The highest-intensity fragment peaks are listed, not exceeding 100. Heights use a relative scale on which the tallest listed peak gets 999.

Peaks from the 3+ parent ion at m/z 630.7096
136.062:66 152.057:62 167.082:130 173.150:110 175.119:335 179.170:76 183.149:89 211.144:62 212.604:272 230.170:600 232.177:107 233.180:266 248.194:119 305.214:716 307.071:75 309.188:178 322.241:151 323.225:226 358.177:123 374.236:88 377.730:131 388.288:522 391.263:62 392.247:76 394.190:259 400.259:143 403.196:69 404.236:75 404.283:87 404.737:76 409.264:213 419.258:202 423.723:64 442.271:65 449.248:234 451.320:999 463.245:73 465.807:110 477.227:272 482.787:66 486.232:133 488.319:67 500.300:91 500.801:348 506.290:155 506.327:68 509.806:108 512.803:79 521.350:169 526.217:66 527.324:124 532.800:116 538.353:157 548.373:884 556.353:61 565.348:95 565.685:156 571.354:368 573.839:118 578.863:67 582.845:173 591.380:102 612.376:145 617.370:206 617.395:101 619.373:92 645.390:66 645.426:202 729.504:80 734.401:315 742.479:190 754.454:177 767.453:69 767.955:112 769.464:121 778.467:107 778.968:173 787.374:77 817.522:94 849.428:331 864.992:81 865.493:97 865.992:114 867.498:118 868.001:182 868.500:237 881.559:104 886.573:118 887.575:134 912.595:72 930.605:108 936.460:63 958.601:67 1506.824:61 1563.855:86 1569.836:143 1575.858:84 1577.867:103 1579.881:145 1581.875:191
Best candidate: (tmtpro)-NSLDDSAK(tmtpro)K(tmtpro)
Match probability: 0.99
Mods: a TMTpro tag on the N-terminus, a TMTpro tag on K8 and a TMTpro tag on K9 | Chemical formula: C63[13C]21H143N15[15N]6O26 | Calculated monoisotopic mass: 1889.1040 Da | Precursor mass error: +1.6 ppm | Explained intensity: 20% | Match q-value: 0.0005
Identified fragments: y1 451.32, y4^2 521.35, y5^2 578.86, b1 419.26, b2 506.29, b3 619.37, b4 734.40, b5 849.43, b6 936.46, a1 391.26, a3 591.38, intact tag 305.21

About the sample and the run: Species: Mus musculus. Conditions of this sample: run type: fraction series; material: leukemia cells from xenograft; health: CRLF2-rearranged Ph-like B-cell acute lymphoblastic leukemia; treatment: ruxolitinib in vivo; extract: TiO2 phosphopeptide enrichment; mixed channels: ruxolitinib 0, 3, 7, 28, 56 days in two xenograft models; fraction: 10. The peptides come from proteins digested with trypsin. Instrument: Q Exactive HF; fragmentation: HCD.